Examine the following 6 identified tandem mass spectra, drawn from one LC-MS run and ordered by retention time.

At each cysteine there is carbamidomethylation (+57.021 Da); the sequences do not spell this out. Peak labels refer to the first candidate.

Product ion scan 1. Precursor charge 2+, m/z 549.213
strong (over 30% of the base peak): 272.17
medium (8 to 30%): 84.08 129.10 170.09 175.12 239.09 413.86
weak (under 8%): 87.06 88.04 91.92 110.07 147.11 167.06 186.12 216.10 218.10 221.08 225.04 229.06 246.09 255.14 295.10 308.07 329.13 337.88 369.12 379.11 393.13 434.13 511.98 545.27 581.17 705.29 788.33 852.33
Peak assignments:
272.17,y2
175.12,y1
88.04,Imm-D
218.10,a2
246.09,b2
705.29,y6
393.13,b3
852.33,y7
255.14,y2-NH3
87.06,a1
434.13,int CASD
788.33,y7-CH4SO
229.06,b2-NH3
329.13,b3-CH4SO
545.27,y5
308.07,int M(ox)C
379.11,int M(ox)CA
Proposed sequence: NMM(ox)CASDPR (confidence 85%)

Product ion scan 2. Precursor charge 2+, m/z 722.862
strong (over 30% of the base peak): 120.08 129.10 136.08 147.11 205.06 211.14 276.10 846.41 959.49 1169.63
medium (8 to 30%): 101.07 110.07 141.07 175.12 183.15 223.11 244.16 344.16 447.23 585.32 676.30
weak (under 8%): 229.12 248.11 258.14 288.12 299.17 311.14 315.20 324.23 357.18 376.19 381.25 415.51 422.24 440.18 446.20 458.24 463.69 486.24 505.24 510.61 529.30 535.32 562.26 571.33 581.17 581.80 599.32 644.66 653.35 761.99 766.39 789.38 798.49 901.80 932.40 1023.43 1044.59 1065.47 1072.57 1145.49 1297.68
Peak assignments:
205.06,b2
1169.63,y12
276.10,b3
846.41,y9
959.49,y10
211.14,int PL
183.15,int PL-CO
175.12,y1
447.23,y5
676.30,y7
141.07,b2-CH4SO
585.32,y12++
1072.57,y11
324.23,int PLI
248.11,a3
486.24,b5
571.33,a6
789.38,y8
535.32,b6-CH4SO
381.25,int PLIG
1297.68,y14
422.24,b5-CH4SO
599.32,b6
458.24,a5
562.26,y6
Proposed sequence: M(ox)GAPLIGINDSGGAR (confidence 99%)

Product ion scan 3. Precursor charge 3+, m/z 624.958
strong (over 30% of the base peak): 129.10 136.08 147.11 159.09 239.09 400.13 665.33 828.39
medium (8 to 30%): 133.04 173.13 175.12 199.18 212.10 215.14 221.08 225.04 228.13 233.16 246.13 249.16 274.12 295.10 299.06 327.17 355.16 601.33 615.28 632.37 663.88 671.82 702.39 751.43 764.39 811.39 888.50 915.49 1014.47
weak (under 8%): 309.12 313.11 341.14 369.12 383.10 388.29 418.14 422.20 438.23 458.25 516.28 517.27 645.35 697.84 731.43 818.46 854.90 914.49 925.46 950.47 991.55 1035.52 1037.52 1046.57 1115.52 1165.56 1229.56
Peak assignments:
129.10,y1-H2O
136.08,Imm-Y
159.09,Imm-W
147.11,y1
400.13,b3-H2O
828.39,y7
665.33,y6
133.04,Imm-C(cam)
764.39,y7-CH4SO
1014.47,y8
671.82,y11++
615.28,y10++
601.33,y6-CH4SO
1115.52,y9
1165.56,y10-CH4SO
950.47,y8-CH4SO
1229.56,y10
418.14,b3
Proposed sequence: EQCIINTWYGGEM(ox)KK (confidence 99%)
Probable co-eluting peptide: ESGVVLDKDLSVEDLKK, 3+, precursor 625.34. Ions: y3 388.29, y6 731.43, y7 818.46, y9 1046.57

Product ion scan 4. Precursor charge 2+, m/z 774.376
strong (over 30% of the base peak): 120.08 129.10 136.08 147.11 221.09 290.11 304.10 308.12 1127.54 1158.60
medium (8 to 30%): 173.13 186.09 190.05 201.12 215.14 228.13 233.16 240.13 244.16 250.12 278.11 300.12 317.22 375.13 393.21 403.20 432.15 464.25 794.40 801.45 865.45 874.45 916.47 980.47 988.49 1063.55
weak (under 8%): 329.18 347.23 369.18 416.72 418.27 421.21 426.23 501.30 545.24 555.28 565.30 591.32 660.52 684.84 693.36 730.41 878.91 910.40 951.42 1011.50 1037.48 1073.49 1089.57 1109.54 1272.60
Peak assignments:
136.08,Imm-Y
129.10,y1-H2O
120.08,Imm-F
308.12,b3
147.11,y1
221.09,b2
1127.54,y10
290.11,b3-H2O
201.12,int SL
173.13,int SL-CO
980.47,y9
794.40,y7
865.45,y8
393.21,a4
403.20,b4-H2O
464.25,y4
565.30,y5
1109.54,y10-H2O
421.21,b4
693.36,y6
Proposed sequence: YGSLFDATQTMVSK (confidence 99%)

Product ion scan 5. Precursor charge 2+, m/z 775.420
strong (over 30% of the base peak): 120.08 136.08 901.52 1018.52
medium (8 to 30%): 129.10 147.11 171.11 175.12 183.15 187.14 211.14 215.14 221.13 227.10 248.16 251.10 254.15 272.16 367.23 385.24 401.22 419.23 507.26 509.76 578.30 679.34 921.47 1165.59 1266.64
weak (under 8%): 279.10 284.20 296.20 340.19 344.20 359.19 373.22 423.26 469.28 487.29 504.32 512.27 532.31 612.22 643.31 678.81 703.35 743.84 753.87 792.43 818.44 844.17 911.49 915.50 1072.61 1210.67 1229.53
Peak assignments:
1018.52,y9
120.08,Imm-F
509.76,y9++
129.10,y1-H2O
227.10,int PE
147.11,y1
254.15,int GIT-H2O
171.11,b2
1165.59,y10
679.34,y6
215.14,int IT
272.16,int GIT
385.24,b4
419.23,int GITF
367.23,b4-H2O
248.16,y2
187.14,int IT-CO
507.26,y4
578.30,y5
921.47,y8
1266.64,y11
359.19,y3-NH3
792.43,y7
340.19,int PEI
532.31,b5
512.27,int PEITA
284.20,b3
643.31,int PEITAM
504.32,a5
Proposed sequence: LGITFPEITAMQTK (confidence 99%)

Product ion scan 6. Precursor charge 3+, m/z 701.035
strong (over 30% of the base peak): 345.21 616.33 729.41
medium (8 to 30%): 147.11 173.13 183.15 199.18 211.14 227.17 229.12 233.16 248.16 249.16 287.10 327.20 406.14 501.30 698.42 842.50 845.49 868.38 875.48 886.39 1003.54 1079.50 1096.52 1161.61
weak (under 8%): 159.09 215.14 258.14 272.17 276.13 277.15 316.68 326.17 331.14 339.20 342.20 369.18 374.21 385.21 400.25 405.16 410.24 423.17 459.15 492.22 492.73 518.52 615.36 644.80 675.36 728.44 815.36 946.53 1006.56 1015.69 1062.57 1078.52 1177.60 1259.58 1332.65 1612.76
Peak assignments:
345.21,y3
729.41,y7
616.33,y6
1096.52,b11
501.30,y5
199.18,int II-CO
842.50,y8
147.11,y1
886.39,b9
249.16,int LY-CO
183.15,int PL-CO
229.12,int ID
248.16,y2
868.38,b9-H2O
1079.50,b11-NH3
327.20,y3-H2O
211.14,int PL
227.17,int II
1259.58,b12
258.14,int VGT
1078.52,b11-H2O
215.14,int TL
277.15,int LY
385.21,int IDGV
326.17,int DPL
342.20,int IID
459.15,int NDND
410.24,b5-H2O
369.18,int DGVP
374.21,int PLY
Proposed sequence: GVGTLNDNDPLYIIDGVPTK (confidence 90%)

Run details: Proteins were digested with trypsin. Instrument = Q Exactive HF.